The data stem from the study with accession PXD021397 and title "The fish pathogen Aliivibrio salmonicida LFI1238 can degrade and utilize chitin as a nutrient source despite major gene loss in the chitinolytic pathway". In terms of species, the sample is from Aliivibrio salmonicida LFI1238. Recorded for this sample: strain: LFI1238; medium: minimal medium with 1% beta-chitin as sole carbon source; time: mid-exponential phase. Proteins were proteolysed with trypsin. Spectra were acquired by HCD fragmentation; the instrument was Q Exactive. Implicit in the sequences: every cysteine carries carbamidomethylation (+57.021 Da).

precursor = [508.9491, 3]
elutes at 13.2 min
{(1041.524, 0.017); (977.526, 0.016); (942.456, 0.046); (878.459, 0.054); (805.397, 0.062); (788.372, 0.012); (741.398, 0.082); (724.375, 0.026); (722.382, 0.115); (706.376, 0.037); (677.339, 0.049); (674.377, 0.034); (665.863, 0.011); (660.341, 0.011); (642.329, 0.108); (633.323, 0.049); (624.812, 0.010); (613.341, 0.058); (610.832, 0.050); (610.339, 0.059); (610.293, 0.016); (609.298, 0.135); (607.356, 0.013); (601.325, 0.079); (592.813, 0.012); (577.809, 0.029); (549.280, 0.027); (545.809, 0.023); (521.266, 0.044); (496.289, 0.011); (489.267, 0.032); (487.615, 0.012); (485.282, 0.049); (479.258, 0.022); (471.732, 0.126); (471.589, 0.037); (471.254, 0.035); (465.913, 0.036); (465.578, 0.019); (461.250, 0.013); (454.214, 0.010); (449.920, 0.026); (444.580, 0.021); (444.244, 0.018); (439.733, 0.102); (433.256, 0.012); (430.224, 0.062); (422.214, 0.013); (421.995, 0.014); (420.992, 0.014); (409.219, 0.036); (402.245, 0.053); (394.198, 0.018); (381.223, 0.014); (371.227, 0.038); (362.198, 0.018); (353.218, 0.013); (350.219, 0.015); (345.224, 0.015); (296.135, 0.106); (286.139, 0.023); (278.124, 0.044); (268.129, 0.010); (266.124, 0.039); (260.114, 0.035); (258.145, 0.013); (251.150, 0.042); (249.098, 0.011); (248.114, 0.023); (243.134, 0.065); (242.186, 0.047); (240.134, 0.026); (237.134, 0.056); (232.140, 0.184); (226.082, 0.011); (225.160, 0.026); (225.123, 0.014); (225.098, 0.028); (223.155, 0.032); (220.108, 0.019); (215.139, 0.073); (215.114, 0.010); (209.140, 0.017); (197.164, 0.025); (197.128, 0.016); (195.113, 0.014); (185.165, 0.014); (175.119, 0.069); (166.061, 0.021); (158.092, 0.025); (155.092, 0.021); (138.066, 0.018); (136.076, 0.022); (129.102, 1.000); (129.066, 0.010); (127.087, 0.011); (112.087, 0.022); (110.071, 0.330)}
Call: LKEIVHQQM(+15.99)GGLR (confident)
Elemental formula: C65H113N21O19S; Precursor error: +0.8 ppm; Matched intensity: 38%; Cleavages seen: 11 of 12; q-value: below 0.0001; Stretches of unproven order: G11-L12
Labelled peaks: 110.071: imm H; 112.087: imm R-NH3; 158.092: y1-NH3+; 175.119: y1+; 225.160: b2-NH3+; 242.186: b2+; 345.224: y3+; 350.219: internal-IVH; 353.218: b3-H2O+; 371.227: b3+; 402.245: y4+; 439.733: y8-CH4SO++; 471.254: y12+++; 471.589: y12+++ 13C; 471.732: y8++; 479.258: internal-EIVH; 485.282: y5-CH4SO+; 487.615: parent-CH4SO+++; 489.267: y9-CH4SO++; 521.266: y9++; 545.809: y10-CH4SO++; 549.280: y5+; 577.809: y10++; 613.341: y6-CH4SO+; 633.323: y11-H2O++; 642.329: y11++; 674.377: y12-CH4SO++; 677.339: y6+; 706.376: y12++; 741.398: y7-CH4SO+; 788.372: y7-NH3+; 805.397: y7+; 878.459: y8-CH4SO+; 942.456: y8+; 977.526: y9-CH4SO+; 1041.524: y9+